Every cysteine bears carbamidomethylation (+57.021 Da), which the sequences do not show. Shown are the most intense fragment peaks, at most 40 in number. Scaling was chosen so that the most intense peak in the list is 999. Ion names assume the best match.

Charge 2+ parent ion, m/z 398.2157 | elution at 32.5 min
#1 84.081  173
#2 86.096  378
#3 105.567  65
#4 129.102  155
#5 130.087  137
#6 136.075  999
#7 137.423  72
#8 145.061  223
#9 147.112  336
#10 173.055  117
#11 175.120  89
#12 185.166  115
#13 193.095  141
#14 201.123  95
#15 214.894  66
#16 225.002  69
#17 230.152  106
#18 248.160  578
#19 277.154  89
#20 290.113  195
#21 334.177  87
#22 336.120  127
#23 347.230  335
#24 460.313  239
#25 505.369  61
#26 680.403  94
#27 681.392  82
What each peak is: 147.11 y1, 248.16 y2, 347.23 y3, 460.31 y4, 680.40 y6, 173.06 b2, 336.12 b3, 129.10 y1-H2O, 130.09 y1-NH3, 230.15 y2-H2O, 145.06 a2, 201.12 internal VT, 277.15 internal YL, 334.18 internal GYL, 84.08 immonium K-NH3, 86.10 immonium L/I, 136.08 immonium Y
ID: DGYLVTK
Chance of being right: 99%
Next best: n/a
Modifications: none
Bond coverage: 6 of 6
Protein's organism: Cupriavidus metallidurans
Precursor neutral mass: 794.417 Da
Termini: one end was not made by the enzyme
Residues whose order the peaks leave open: none

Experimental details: Derived from Cupriavidus metallidurans CH34. Sample details: medium: Tris-buffered mineral salt medium with sodium gluconate. Digest: trypsin. Instrument used: Orbitrap Exploris 480. Fragmentation used: HCD.